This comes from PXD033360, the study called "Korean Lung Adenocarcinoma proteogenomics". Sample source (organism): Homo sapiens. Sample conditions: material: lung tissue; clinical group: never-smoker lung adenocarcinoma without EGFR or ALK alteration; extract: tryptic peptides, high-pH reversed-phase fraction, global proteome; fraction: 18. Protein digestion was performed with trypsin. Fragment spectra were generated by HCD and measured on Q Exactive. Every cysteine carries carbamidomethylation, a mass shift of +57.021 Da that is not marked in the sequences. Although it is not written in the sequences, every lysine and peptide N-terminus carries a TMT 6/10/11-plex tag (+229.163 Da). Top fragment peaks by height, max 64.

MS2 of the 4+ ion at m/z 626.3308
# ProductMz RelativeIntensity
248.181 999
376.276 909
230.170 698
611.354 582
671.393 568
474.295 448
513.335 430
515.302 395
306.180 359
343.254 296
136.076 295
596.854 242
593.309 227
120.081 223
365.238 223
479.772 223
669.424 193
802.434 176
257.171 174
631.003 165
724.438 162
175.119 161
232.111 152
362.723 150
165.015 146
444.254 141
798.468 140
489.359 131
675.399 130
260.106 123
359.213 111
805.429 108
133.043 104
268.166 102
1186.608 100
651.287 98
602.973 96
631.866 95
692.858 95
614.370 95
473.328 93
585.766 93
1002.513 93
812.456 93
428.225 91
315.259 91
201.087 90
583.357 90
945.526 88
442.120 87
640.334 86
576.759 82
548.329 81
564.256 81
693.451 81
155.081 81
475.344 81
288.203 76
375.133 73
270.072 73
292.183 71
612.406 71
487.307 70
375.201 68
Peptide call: LMHLYAVCVDCLEGVHK
Estimated confidence: 0.99
Monoisotopic mass: 2501.2999 Da
Bond coverage: 12 of 16
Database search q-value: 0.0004
Protein match: Headcase protein homolog (HECA, Q9UBI9)
Residues: 440-456
Order taken from the database: V7-V9, D10-L12
Labelled peaks: 376.28 y1 | 513.34 y2 | 257.17 y2^2 | 612.41 y3 | 669.42 y4 | 798.47 y5 | 1186.61 y8 | 343.25 b1 | 474.30 b2 | 611.35 b3 | 306.18 b3^2 | 724.44 b4 | 362.72 b4^2 | 444.25 b5^2 | 479.77 b6^2 | 315.26 a1 | 583.36 a3 | 375.13 internal CVD | 133.04 C(cam) immonium | 136.08 Y immonium | 230.17 intact tag